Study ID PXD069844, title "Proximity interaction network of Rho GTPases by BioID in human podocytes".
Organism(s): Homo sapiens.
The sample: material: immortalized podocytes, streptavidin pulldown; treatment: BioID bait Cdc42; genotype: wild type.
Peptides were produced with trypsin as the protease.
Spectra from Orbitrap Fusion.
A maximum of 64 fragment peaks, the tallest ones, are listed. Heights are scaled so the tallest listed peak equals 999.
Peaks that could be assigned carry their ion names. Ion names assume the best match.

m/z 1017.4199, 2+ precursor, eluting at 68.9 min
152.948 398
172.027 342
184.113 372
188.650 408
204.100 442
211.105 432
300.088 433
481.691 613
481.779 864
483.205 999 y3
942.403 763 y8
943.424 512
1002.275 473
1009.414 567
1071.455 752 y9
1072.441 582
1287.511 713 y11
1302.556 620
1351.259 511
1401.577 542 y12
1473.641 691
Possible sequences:
- ATGTSSGANSEESTAAEFC(+58.01)R, fairly high, 90%
Modified residues: carboxymethylation on C19
Mass error: -1.3 ppm
Intensity explained: 31%
Bonds covered: 5 of 19
Protein match: Stromal interaction molecule 1 (STIM1, Q13586)
Taxon: Homo sapiens
Observed mass: 2032.825 Da
Order taken from the database: A1-A8, S10-E11, S13-E17, F18-R20